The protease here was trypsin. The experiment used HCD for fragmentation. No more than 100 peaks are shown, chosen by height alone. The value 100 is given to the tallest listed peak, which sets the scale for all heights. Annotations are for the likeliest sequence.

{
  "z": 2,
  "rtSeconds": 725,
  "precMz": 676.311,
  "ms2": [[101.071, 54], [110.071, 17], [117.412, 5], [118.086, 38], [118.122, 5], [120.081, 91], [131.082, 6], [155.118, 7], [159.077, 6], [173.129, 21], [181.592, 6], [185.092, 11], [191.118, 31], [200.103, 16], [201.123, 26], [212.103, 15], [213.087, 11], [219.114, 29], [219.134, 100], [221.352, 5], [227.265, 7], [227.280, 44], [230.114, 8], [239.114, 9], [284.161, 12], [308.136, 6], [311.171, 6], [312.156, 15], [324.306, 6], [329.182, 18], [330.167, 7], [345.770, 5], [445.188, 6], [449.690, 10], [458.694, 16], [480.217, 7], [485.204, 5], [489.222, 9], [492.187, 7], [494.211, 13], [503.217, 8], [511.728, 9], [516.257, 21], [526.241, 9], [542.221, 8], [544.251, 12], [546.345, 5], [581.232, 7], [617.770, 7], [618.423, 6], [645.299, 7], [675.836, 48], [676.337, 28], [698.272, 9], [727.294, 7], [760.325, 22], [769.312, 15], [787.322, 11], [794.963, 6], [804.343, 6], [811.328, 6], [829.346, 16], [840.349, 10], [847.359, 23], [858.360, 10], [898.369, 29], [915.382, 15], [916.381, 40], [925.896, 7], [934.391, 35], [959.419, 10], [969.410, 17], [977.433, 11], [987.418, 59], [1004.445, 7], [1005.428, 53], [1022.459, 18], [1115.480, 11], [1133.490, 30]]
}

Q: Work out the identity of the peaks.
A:
118.086 → y1 +V
219.134 → y2 +T
219.114 → b2 +FA
544.251 → b5 +STH
645.299 → b6 +T
760.325 → b7 +D
847.359 → b8 +S
934.391 → b9 +S
1005.428 → b10 +A
503.217 → b10²⁺
1133.490 → b11 +Q
617.770 → b12²⁺ +T
201.123 → y2-H2O
329.182 → y3-H2O
330.167 → y3-NH3
526.241 → b5-H2O
829.346 → b8-H2O
916.381 → b9-H2O
458.694 → b9-H2O²⁺
987.418 → b10-H2O
494.211 → b10-H2O²⁺
1115.480 → b11-H2O
191.118 → a2
516.257 → a5
977.433 → a10
131.082 → int AS-CO
159.077 → int AS
200.103 → int AQ
212.103 → int QT-H2O
230.114 → int QT
239.114 → int TH
101.071 → immonium Q
110.071 → immonium H
120.081 → immonium F

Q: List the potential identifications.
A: FASTHTDSSAQTV (99%)

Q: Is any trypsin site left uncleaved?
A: Count: 0.